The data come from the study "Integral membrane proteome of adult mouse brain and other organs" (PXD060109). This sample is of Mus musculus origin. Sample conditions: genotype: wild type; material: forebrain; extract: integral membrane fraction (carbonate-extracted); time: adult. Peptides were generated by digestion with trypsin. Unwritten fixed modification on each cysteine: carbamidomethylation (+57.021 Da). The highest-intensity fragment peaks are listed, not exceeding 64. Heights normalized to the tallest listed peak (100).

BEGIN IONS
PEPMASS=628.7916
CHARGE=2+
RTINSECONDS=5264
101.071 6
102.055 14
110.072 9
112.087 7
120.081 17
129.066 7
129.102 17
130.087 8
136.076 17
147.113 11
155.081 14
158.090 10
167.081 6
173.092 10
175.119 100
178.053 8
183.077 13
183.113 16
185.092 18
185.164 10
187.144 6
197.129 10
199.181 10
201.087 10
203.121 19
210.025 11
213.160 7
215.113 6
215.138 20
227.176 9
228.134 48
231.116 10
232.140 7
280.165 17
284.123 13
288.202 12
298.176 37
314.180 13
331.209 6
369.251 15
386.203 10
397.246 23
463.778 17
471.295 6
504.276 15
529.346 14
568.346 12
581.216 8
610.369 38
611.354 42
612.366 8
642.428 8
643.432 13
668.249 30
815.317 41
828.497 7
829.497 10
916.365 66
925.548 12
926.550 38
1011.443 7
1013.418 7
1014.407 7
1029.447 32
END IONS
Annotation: 175.119 = y1 +R, 581.216 = y4 +CMD, 668.249 = y5 +S, 815.317 = y6 +F, 916.365 = y7 +T, 1029.447 = y8 +L, 129.066 = b2 +GA, 228.134 = b3 +V, 158.090 = y1-NH3, 1011.443 = y8-H2O, 101.071 = a2, 112.087 = R-NH3 immonium, 120.081 = F immonium
Peptide candidates:
1) GAVLTFSCMDR (confidence 99%)
PTMs: only the fixed ones; Calculated mass: 1255.5689 Da; Cleavages seen: 7 of 10; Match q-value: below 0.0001; Measured neutral mass: 1255.569 Da; Residues whose order the peaks leave open: G1-A2, C8-D10
Further peaks fit a co-eluting peptide: EAEPGELGIALR (2+, m/z 627.84): 201.087 = b2, 288.202 = y2, 529.346 = y5, 642.428 = y6, 828.497 = y8, 925.548 = y9